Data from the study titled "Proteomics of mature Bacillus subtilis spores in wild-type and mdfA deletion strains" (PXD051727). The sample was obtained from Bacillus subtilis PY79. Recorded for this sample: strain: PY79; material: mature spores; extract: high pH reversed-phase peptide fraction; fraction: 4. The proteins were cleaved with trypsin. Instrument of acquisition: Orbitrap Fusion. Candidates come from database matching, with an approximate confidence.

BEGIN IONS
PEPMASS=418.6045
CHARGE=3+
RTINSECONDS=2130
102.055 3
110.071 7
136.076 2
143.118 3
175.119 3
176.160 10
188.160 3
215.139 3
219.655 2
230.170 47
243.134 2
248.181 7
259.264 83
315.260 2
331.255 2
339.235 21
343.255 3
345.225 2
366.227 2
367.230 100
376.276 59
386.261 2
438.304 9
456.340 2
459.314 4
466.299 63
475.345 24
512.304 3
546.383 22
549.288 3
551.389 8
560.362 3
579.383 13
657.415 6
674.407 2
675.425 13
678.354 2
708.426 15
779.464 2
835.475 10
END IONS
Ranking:
1) [TMT6plex]-HVLEAVK[TMT6plex]	99%
Modified residues: a TMT 6/10/11-plex tag on the N-terminus and a TMT 6/10/11-plex tag on K7
Calculated mass: 1252.7909 Da
Mass error: +0.6 ppm
Matched intensity: 73%
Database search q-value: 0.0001
Protein's organism: Bacillus subtilis
Measured neutral mass: 1252.792 Da
Identified fragments:
ion	m/z
Imm-E	102.055
Imm-H	110.071
LE-28 internal	215.139
whole tag	230.170
LE internal	243.134
a1	339.235
b1	367.230
y1	376.276
a2	438.304
b2	466.299
y2	475.345
y3	546.383
a3	551.389
b3	579.383
y4-18	657.415
y4	675.425
b4	708.426
b5	779.464